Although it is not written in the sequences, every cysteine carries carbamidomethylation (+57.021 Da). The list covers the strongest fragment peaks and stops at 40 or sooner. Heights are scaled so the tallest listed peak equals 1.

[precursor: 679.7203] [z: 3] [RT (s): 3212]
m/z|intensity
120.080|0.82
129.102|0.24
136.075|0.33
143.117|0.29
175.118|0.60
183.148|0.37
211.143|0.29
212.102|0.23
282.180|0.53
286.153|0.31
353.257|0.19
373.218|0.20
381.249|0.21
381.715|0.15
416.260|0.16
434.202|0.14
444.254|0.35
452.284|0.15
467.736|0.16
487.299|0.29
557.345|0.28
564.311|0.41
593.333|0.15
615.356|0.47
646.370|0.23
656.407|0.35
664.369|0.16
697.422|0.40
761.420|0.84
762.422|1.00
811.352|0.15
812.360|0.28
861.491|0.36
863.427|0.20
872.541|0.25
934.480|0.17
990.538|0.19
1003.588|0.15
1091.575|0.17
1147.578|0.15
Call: AVPLAVPLGQTEVFQALQR
Posterior probability: 99%
Modified residues: none; Formula: C93H153N25O26; Theoretical neutral mass: 2036.1419 Da; Precursor mass error: -1.4 ppm; Intensity explained: 51%; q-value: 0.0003; From protein: THO complex subunit 6 (THOC6, Q86W42); Organism: Homo sapiens; Residues whose order the peaks leave open: A1-L4, V6-Q10, L17-Q18
Matched peaks:
mz,ion
120.080,imm(F)
143.117,a2
175.118,y1
183.148,PL-28 internal
211.143,PL internal
282.180,PLA internal
286.153,y2-17
381.249,b4
381.715,y6^2+
416.260,y3
452.284,b5
487.299,y4
615.356,y5
762.422,y6
861.491,y7
990.538,y8
1091.575,y9

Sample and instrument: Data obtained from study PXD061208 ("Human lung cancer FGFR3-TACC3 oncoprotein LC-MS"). Taxon: Homo sapiens. Experimental condition: strain: A549; material: cell lysate immunoprecipitate; genotype: FGFR3 overexpression; extract: anti-FLAG immunoprecipitation. The digestion used trypsin. Fragment spectra were generated by HCD and measured on Orbitrap Exploris 480.